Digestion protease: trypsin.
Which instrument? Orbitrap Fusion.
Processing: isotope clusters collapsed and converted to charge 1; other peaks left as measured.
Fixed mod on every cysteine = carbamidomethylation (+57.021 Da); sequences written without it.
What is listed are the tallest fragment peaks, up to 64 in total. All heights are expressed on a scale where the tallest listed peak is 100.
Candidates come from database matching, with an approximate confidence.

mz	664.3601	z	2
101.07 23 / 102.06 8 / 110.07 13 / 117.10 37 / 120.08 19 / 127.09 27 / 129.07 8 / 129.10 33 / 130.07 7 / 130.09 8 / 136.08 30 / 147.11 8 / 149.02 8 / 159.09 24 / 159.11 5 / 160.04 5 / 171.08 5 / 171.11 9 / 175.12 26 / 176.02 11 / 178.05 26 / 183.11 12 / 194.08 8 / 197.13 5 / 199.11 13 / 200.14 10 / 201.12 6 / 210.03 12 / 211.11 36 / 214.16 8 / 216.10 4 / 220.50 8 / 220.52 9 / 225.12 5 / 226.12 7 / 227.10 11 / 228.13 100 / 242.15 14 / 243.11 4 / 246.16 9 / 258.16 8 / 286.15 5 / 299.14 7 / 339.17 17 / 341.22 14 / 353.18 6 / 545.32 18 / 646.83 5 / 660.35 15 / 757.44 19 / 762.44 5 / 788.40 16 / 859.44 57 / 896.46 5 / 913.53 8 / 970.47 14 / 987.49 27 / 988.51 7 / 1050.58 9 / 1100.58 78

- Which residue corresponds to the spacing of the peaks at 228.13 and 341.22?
  A gap of 113.09 fits leucine or isoleucine (L/I), residue mass 113.08.

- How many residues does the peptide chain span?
  It has 11 residues.

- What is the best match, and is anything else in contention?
  VQLQAQDWLAR
Estimated confidence: 99%

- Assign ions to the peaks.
  101.07 imm(Q)
159.09 imm(W)
175.12 y1
200.14 a2
211.11 b2-17
214.16 QL-28 internal
228.13 b2
242.15 QL internal
246.16 y2
341.22 b3
545.32 y4
660.35 y5
788.40 y6
859.44 y7
970.47 y8-17
987.49 y8
1100.58 y9

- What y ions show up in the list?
  y1, y2, y4, y5, y6, y7, y8 and y9.

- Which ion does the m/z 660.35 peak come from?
  Peak m/z 660.35 -> y5: the last 5 residues (DWLAR), charge 1+.

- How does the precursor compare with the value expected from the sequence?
  Calculation gives m/z 664.3595, hence an error of +0.9 ppm.